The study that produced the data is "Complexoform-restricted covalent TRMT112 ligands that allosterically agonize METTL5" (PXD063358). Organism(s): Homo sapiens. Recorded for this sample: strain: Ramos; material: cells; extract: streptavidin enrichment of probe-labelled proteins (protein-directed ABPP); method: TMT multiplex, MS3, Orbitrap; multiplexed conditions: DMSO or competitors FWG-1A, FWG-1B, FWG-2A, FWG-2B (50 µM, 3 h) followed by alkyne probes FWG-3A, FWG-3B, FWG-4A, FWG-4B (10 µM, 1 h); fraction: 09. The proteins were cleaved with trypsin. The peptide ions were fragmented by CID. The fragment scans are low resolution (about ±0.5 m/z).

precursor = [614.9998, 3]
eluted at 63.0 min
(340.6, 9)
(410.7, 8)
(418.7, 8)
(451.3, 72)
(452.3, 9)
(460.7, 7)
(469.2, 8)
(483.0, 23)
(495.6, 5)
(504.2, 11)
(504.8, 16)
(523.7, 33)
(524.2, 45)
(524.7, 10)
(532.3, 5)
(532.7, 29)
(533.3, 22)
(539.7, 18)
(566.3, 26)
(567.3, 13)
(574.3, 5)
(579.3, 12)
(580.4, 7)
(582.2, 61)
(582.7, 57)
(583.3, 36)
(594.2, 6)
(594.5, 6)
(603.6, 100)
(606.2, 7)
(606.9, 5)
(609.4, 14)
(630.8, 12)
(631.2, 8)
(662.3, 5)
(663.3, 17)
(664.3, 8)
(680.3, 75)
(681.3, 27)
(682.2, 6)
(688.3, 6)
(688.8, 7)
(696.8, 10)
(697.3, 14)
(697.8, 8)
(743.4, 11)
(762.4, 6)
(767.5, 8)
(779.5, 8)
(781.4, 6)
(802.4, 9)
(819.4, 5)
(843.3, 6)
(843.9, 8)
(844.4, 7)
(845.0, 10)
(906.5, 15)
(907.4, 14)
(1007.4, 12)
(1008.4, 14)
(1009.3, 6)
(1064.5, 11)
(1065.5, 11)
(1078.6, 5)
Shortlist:
#1 (tmtpro)-AGFYYTGVNDK(tmtpro) (prob. 99%)
Modifications: a TMTpro tag on the N-terminus and a TMTpro tag on K11
Elemental formula: C73[13C]14H129N15[15N]4O24
Monoisotopic mass: 1841.9809 Da
Precursor mass error: -1.8 ppm
Explained intensity: 46%
Neutral mass: 1841.978 Da
Residues the ladder does not order: A1-Y4
Identified fragments: 340.6 -> y3(2+), 418.7 -> y5(2+), 451.3 -> y1, 452.3 -> y1 M+1, 469.2 -> y6(2+), 504.2 -> b6(2+), 523.7 -> b7-H2O(2+), 532.7 -> b7(2+), 566.3 -> y2, 567.3 -> y2 M+1, 582.2 -> b8(2+), 662.3 -> y3-H2O, 663.3 -> y3-NH3, 664.3 -> y3-NH3 M+1, 680.3 -> y3, 681.3 -> y3 M+1, 696.8 -> b10(2+) or y9-H2O(2+), 743.4 -> b4, 762.4 -> y4-NH3, 779.5 -> y4, 819.4 -> y5-NH3, 906.5 -> b5, 1007.4 -> b6, 1064.5 -> b7